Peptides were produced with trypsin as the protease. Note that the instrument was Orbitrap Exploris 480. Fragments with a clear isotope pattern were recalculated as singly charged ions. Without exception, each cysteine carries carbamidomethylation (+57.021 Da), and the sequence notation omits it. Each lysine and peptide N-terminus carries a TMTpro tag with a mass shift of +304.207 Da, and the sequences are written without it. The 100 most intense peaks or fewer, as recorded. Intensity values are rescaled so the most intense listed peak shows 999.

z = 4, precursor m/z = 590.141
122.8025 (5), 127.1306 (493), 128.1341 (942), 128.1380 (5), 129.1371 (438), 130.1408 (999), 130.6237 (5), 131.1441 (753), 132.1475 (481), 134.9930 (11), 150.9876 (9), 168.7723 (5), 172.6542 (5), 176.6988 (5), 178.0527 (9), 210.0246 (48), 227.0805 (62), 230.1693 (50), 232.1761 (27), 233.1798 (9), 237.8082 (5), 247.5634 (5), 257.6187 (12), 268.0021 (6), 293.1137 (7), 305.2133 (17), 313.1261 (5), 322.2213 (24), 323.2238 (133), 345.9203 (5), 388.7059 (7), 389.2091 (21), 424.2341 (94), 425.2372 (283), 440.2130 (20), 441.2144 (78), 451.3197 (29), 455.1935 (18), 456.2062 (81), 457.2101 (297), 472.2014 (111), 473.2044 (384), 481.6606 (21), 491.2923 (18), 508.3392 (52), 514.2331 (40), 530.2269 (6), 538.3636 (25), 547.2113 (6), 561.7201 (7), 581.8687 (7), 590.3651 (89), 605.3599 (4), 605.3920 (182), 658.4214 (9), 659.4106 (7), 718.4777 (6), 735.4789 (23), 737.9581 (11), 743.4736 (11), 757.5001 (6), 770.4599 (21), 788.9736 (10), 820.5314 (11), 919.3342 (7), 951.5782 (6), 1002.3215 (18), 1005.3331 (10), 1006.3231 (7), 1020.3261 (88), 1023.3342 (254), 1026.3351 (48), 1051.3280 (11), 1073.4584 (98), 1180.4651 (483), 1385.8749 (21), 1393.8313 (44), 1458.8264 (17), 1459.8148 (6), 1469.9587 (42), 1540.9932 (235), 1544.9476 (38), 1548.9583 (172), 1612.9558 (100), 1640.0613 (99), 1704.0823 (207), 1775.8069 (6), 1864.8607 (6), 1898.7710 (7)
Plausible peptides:
- KKGSGVAVLPGK, confident, 99%
Theoretical neutral mass: 2356.5312 Da; Matched intensity: 56%; Backbone bonds with an ion: 6 of 11; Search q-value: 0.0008; Order not fixed by the main ion series: K1-V6
Interpreted peaks: y1 451.3197, y2 508.3392, y3 605.3920, y4 718.4777, b6 1469.9587, b6^2 735.4789, b7 1540.9932, b8 1640.0613, b8^2 820.5314, intact tag 305.2133, reporter ion 127.1306, reporter ion 128.1341, reporter ion 128.1380, reporter ion 129.1371, reporter ion 130.1408, reporter ion 131.1441, reporter ion 132.1475